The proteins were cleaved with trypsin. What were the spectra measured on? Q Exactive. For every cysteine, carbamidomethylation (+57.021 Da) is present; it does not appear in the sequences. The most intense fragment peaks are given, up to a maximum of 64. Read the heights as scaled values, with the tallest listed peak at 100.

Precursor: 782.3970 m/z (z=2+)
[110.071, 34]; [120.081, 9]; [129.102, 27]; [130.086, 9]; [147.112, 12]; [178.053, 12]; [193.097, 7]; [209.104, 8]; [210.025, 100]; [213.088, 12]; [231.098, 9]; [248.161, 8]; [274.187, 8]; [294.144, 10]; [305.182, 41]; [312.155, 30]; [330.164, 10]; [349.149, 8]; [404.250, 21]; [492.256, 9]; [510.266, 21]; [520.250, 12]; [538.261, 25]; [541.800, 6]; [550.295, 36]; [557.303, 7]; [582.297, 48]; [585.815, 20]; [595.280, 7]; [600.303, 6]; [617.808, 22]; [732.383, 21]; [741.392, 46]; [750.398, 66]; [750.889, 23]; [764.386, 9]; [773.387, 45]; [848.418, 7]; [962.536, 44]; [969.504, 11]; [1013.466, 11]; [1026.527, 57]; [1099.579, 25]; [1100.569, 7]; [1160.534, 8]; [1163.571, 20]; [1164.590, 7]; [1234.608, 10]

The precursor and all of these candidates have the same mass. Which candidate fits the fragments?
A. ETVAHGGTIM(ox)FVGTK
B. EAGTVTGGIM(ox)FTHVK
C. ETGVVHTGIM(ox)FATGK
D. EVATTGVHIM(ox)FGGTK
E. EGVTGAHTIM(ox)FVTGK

Choose A, ETVAHGGTIM(ox)FVGTK. Count of matched b and y ions: 16 for A, 1 for B, 3 for C, 5 for D and 5 for E.

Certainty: almost certain
Peak annotations: 750.398 [precursor-CH4SO²⁺]; 1026.527 [y10]; 582.297 [y11²⁺]; 773.387 [precursor-H2O²⁺]; 305.182 [y3]; 550.295 [y11-CH4SO²⁺]; 110.071 [H immonium]; 312.155 [b3-H2O]; 129.102 [y1-H2O]; 1099.579 [y11-CH4SO]; 538.261 [b5]; 617.808 [y12²⁺]; 510.266 [a5]; 404.250 [y4]; 1163.571 [y11]; 585.815 [y12-CH4SO²⁺]; 147.112 [y1]; 213.088 [b2-H2O]; 520.250 [b5-H2O]; 969.504 [y9]; 1013.466 [b10]; 1234.608 [y12]; 330.164 [b3]; 130.086 [y1-NH3]; 231.098 [b2]; 120.081 [F immonium]; 1160.534 [b11]; 209.104 [int. AH]; 248.161 [y2]; 595.280 [b6]; 848.418 [b9-H2O]